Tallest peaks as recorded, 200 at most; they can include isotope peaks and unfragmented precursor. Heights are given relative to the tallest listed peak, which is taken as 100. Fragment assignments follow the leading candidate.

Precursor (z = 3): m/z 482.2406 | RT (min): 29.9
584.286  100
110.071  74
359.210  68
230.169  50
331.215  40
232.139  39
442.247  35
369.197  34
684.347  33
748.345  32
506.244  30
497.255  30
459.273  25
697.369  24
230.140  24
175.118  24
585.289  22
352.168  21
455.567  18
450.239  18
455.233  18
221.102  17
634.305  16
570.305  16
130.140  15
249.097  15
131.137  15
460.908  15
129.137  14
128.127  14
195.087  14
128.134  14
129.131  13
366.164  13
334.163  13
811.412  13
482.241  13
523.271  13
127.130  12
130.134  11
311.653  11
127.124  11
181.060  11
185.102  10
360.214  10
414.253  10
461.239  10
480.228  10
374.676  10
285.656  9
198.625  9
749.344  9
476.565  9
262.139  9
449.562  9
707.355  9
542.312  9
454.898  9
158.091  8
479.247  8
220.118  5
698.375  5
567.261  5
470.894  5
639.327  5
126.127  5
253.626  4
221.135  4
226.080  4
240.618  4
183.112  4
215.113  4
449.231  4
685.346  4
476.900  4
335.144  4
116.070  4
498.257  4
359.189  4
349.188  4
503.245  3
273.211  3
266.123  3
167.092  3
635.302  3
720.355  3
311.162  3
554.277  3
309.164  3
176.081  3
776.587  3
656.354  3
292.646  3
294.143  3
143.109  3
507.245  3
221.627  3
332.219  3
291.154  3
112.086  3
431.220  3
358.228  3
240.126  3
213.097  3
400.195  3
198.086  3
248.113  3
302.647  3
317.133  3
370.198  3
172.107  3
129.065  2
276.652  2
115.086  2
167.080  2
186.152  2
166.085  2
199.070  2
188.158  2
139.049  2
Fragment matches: y5 584.286, imm(H) 110.071, b1 359.210, whole tag 230.169, a1 331.215, y2 232.139, b2-CH4SO 442.247, y3 369.197, b4-CH4SO 684.347, b4 748.345, b2 506.244, y4 497.255, y6 697.369, y1 175.118, y5+i 585.289, y3-NH3 352.168, b3 634.305, b3-CH4SO 570.305, tag reporter 130.140, tag reporter 131.137, p-CH4SO³⁺ 460.908, tag reporter 129.137, tag reporter 128.127, int HG 195.087, tag reporter 128.134, tag reporter 129.131, y7 811.412, p³⁺ 482.241, tag reporter 127.130, tag reporter 130.134, tag reporter 127.124, y3²⁺ 185.102, b1+i 360.214, p-CH4SO³⁺+i 461.239, y4-NH3 480.228, b4+i 749.344, p-NH3³⁺ 476.565, y1-NH3 158.091, y4-H2O 479.247, y6+i 698.375, y5-NH3 567.261, tag reporter 126.127, y4-NH3²⁺ 240.618, y2-NH3 215.113, b4-CH4SO+i 685.346, p-NH3³⁺+i 476.900, y4+i 498.257, y6²⁺ 349.188, int QH 266.123, int HG-CO 167.092, b3+i 635.302, y5²⁺ 292.646, b2+i 507.245, a1+i 332.219, imm(R-NH3) 112.086, y3+i 370.198
Top candidate: [TMT6plex]-EM[Oxidation]QNLSQHGR
Posterior probability: 99%
Precursor error: -6.3 ppm; Bond coverage: 9 of 9; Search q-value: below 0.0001; Neutral mass: 1443.700 Da; Residues whose order the peaks leave open: none

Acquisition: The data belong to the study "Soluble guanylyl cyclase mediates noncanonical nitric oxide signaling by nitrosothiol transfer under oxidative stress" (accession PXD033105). Species in the dataset: Mus musculus and Rattus norvegicus. Digestion was done with trypsin. The experiment used Q Exactive HF as its mass spectrometer.